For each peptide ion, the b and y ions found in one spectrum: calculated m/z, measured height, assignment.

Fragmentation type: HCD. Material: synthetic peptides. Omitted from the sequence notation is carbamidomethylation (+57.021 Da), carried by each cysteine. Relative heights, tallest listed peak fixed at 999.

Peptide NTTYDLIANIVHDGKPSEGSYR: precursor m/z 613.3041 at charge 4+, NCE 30
175.1190[24] "y(1)"
216.0979[335] "b(2)"
317.1456[32] "b(3)"
398.1852[172] "y(7) 2+"
411.5267[28] "y(11) 3+"
444.5495[29] "y(12) 3+"
482.2358[106] "y(4)"
490.7434[37] "y(9) 2+"
520.2585[31] "y(14) 3+"
543.9375[247] "y(15) 3+"
548.2569[79] "y(10) 2+"
581.6322[126] "y(16) 3+"
616.7864[471] "y(11) 2+"
619.3269[206] "y(17) 3+"
657.6692[196] "y(18) 3+"
666.3206[317] "y(12) 2+"
698.3104[43] "y(6)"
712.0236[196] "y(19) 3+"
722.8626[117] "y(13) 2+"
745.7062[86] "y(20) 3+"
779.8840[318] "y(14) 2+"
795.3632[404] "y(7)"
815.4026[999] "y(15) 2+"
871.9446[474] "y(16) 2+"
928.4867[219] "y(17) 2+"
980.4796[126] "y(9)"
986.0002[400] "y(18) 2+"
1095.5065[117] "y(10)"
1232.5654[87] "y(11)"

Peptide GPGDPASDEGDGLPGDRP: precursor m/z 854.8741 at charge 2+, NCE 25
155.0815[44] "b(2)"
212.1030[48] "b(3)"
272.1717[128] "y(2)"
327.1299[539] "b(4)"
495.2198[123] "b(6)"
541.2729[649] "y(5)"
582.2518[80] "b(7)"
691.8127[999] "y(14) 2+"
697.2787[99] "b(8)"
711.3784[268] "y(7)"
749.3262[61] "y(15) 2+"
797.3424[151] "b(17) 2+"
826.3633[102] "y(17) 2+"
883.4268[98] "y(9)"
998.3698[152] "b(11)"
1012.4694[116] "y(10)"
1127.4963[102] "y(11)"
1168.4753[259] "b(13)"
1214.5284[158] "y(12)"
1285.5656[58] "y(13)"
1382.6183[350] "y(14)"

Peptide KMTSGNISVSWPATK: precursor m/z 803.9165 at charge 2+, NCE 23
147.1128[131] "y(1)"
248.1605[171] "y(2)"
260.1427[125] "b(2)"
361.1904[54] "b(3)"
416.2504[999] "y(4)"
448.2224[92] "b(4)"
602.3297[127] "y(5)"
619.2868[73] "b(6)"
689.3617[292] "y(6)"
730.8638[90] "b(14) 2+"
732.3709[231] "b(7)"
739.8690[235] "y(14) 2+"
788.4301[121] "y(7)"
819.4029[67] "b(8)"
875.4622[351] "y(8)"
918.4713[154] "b(9)"
988.5462[79] "y(9)"
1005.5034[83] "b(10)"
1102.5891[74] "y(10)"
1159.6106[98] "y(11)"
1191.5826[460] "b(11)"
1246.6426[117] "y(12)"
1347.6903[365] "y(13)"
1359.6726[137] "b(13)"
1460.7202[79] "b(14)"
1478.7308[249] "y(14)"

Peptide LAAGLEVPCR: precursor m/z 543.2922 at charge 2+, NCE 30
175.1190[92] "y(1)"
185.1284[712] "b(2)"
256.1656[113] "b(3)"
313.1870[214] "b(4)"
335.1496[25] "y(2)"
387.2024[39] "y(6) 2+"
415.7131[7] "y(7) 2+"
426.2711[57] "b(5)"
432.2024[875] "y(3)"
451.2317[22] "y(8) 2+"
486.7502[7] "y(9) 2+"
531.2708[603] "y(4)"
555.3137[49] "b(6)"
654.3821[9] "b(7)"
660.3134[999] "y(5)"
773.3975[232] "y(6)"
830.4189[761] "y(7)"
901.4560[946] "y(8)"
972.4931[235] "y(9)"

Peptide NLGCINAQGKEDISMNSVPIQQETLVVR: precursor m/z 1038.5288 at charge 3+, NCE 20
175.1190[43] "y(1)"
228.1343[25] "b(2)"
274.1874[47] "y(2)"
373.2558[50] "y(3)"
591.8457[356] "y(10) 2+"
641.3799[27] "y(11) 2+"
672.3134[27] "b(6)"
707.3432[30] "b(13) 2+"
743.3505[45] "b(7)"
750.8592[37] "b(14) 2+"
816.3795[37] "b(15) 2+"
871.4091[35] "b(8)"
873.4009[60] "b(16) 2+"
916.9169[120] "b(17) 2+"
928.4305[29] "b(9)"
966.4511[139] "b(18) 2+"
1056.5255[29] "b(10)"
1071.5195[40] "b(20) 2+"
1182.6841[999] "y(10)"
1281.7526[52] "y(11)"
1413.6791[47] "b(13)"
1931.8950[56] "b(18)"

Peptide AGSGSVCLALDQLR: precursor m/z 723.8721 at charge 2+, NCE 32
129.0659[45] "b(2)"
175.1190[129] "y(1)"
216.0979[46] "b(3)"
273.1194[52] "b(4)"
288.2030[62] "y(2)"
360.1514[76] "b(5)"
416.2616[322] "y(3)"
459.2198[37] "b(6)"
494.7658[31] "y(8) 2+"
531.2885[288] "y(4)"
544.3000[12] "y(9) 2+"
616.3268[2] "y(11) 2+"
619.2504[18] "b(7)"
644.3726[376] "y(5)"
659.8428[4] "y(12) 2+"
715.4097[716] "y(6)"
732.3345[14] "b(8)"
803.3716[14] "b(9)"
828.4938[450] "y(7)"
916.4557[4] "b(10)"
988.5244[999] "y(8)"
1031.4827[3] "b(11)"
1087.5929[268] "y(9)"
1174.6249[106] "y(10)"
1231.6464[54] "y(11)"
1318.6783[14] "y(12)"
1375.6998[5] "y(13)"

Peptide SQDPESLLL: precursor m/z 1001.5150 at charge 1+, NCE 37
216.0979[586] "b(2)"
245.1860[158] "y(2)"
331.1248[999] "b(3)"
557.2202[110] "b(5)"
644.2522[119] "b(6)"
757.3363[198] "b(7)"

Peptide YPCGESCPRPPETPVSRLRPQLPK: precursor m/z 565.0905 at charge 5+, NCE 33
147.1128[226] "y(1)"
244.1656[170] "y(2)"
261.1234[190] "b(2)"
421.1540[129] "b(3)"
430.9384[55] "y(11) 3+"
464.6209[301] "y(12) 3+"
572.3369[217] "y(15) 3+"
645.9039[100] "y(11) 2+"
656.7216[999] "y(17) 3+"
696.4277[119] "y(12) 2+"
710.0651[258] "y(18) 3+"
739.0758[974] "y(19) 3+"
747.3615[95] "b(19) 3+"
782.0900[340] "y(20) 3+"
801.0972[602] "y(21) 3+"
854.4407[435] "y(22) 3+"
858.0018[146] "y(15) 2+"

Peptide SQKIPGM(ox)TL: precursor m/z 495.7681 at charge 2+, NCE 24
132.1019[65] "y(1)"
216.0979[436] "b(2)"
233.1496[334] "y(2)"
344.1928[205] "b(3)"
379.6969[103] "b(7) 2+"
380.1850[43] "y(3)"
430.2207[254] "b(8) 2+"
437.2065[21] "y(4)"
452.2520[47] "y(8) 2+"
457.2769[876] "b(4)"
534.2592[999] "y(5)"
554.3297[52] "b(5)"
611.3511[35] "b(6)"
647.3433[136] "y(6)"
758.3865[299] "b(7)"
775.4382[565] "y(7)"
859.4342[100] "b(8)"

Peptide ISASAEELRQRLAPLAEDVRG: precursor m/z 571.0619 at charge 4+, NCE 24
201.1234[119] "b(2)"
331.2088[102] "y(3)"
428.7298[7] "y(8) 2+"
446.2358[14] "y(4)"
475.9318[7] "b(13) 3+"
531.9777[12] "y(14) 3+"
545.9774[12] "b(15) 3+"
569.6564[7] "b(16) 3+"
575.2784[26] "y(5)"
618.0060[19] "y(16) 3+"
641.6851[32] "y(17) 3+"
646.3155[12] "y(6)"
670.6957[125] "y(18) 3+"
694.3748[621] "y(19) 3+"
713.3940[20] "b(13) 2+"
723.3854[999] "y(20) 3+"
818.4625[24] "b(15) 2+"
853.9810[11] "b(16) 2+"
856.4523[7] "y(8)"

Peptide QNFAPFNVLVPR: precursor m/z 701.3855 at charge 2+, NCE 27
175.1190[15] "y(1)"
243.1088[134] "b(2)"
272.1717[235] "y(2)"
371.2401[78] "y(3)"
390.1772[140] "b(3)"
461.2143[85] "b(4)"
471.2820[172] "y(8) 2+"
484.3242[54] "y(4)"
506.8005[38] "y(9) 2+"
583.3926[32] "y(5)"
697.4355[55] "y(6)"
844.5040[40] "y(7)"
918.4468[4] "b(8)"
941.5567[999] "y(8)"
1012.5938[234] "y(9)"
1031.5309[4] "b(9)"
1130.5994[14] "b(10)"
1159.6622[184] "y(10)"
1273.7052[16] "y(11)"